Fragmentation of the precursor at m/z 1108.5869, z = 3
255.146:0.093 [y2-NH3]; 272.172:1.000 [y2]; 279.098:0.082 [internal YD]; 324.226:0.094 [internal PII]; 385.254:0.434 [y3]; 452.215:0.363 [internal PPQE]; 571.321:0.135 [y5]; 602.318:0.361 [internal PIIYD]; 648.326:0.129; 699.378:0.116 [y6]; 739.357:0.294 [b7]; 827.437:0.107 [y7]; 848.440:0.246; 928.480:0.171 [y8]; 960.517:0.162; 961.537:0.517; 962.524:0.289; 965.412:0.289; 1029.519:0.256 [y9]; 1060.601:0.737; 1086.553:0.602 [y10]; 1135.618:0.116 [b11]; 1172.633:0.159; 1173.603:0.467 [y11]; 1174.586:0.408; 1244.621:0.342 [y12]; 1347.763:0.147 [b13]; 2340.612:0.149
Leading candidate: TSVPPQEPVSIIVPIIYDMASGTTQQADIPR
P(correct): 0.90
Protein's organism: Homo sapiens
Precursor neutral mass: 3322.739 Da
Stretches of unproven order: T1-E7, P8-I11, I12-V13, P14-M19, A27-D28, P30-R31

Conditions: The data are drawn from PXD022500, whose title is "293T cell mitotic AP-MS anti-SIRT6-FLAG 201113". Sample origin: Homo sapiens. Sample details: strain: HEK293T; material: cells; treatment: paclitaxel (mitotic arrest); time: mitosis; medium: DMEM with 10% fetal bovine serum; extract: anti-FLAG immunoprecipitation, in-gel digest. The digesting enzyme was trypsin. Acquisition: HCD on Q Exactive HF.